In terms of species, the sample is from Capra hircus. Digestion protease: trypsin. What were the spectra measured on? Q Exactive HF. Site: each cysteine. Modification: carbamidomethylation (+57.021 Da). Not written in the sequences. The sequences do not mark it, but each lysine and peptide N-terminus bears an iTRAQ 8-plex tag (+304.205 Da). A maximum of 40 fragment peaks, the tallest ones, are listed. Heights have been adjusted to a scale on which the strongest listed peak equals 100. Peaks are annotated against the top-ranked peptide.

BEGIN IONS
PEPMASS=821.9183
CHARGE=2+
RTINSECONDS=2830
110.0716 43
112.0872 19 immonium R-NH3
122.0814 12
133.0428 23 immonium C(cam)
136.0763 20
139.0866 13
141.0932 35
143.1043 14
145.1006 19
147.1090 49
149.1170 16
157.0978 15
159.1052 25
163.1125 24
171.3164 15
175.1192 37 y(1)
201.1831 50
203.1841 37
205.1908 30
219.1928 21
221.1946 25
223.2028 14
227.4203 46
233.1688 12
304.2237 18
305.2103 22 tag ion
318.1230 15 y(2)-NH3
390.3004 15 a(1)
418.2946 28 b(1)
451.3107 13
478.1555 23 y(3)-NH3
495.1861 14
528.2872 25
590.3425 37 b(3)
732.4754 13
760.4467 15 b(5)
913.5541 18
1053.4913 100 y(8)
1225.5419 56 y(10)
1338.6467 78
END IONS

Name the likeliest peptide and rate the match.
LGDGLFLQCCR [0.99]

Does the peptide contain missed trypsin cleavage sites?
No missed sites.

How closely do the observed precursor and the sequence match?
That is an error of -3.2 ppm, since the calculated m/z is 821.9210.